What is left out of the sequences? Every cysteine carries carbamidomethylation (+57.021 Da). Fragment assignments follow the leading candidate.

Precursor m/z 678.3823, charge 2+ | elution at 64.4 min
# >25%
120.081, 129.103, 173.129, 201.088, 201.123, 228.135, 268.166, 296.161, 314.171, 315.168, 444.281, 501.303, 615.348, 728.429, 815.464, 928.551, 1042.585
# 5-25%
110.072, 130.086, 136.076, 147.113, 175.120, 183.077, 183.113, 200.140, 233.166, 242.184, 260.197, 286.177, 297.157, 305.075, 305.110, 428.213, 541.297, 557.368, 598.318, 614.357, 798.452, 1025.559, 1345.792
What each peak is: y8 815.464; y6 615.348; b3-H2O 296.161; internal-SL-CO 173.129; internal-SLN 315.168; y1-H2O 129.103; b3 314.171; b2 201.088; y5 501.303; y9 928.551; y7 728.429; y10 1042.585; internal-LN 228.135; y4 444.281; internal-SL 201.123; a3 286.177; b4 428.213; y10-NH3 1025.559; b5 541.297; y1-NH3 130.086; internal-LN-CO 200.140; internal-SLN-H2O 297.157; y1 147.113; internal-SL-H2O 183.113; b2-H2O 183.077; y2-H2O 242.184; y2 260.197; y6-NH3 598.318
Interpretation: [Acetyl]-ASLNLSINGPSIK
Chance of being right: 99%
Modified residues: acetylation on the N-terminus | Molecular formula: C59H102N16O20 | Theoretical neutral mass: 1354.7456 Da | Error: +3.3 ppm | Explained intensity: 86% | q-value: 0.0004 | Observed mass: 1354.750 Da | Residues the ladder does not order: A1-S2, P10-S11

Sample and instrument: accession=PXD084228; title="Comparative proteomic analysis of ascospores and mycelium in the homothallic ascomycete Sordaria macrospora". Sample species: Sordaria macrospora. Experimental condition: genotype: wild type; medium: SWG medium. Protein cleavage by trypsin. Instrument: Q Exactive HF (fragmentation by HCD).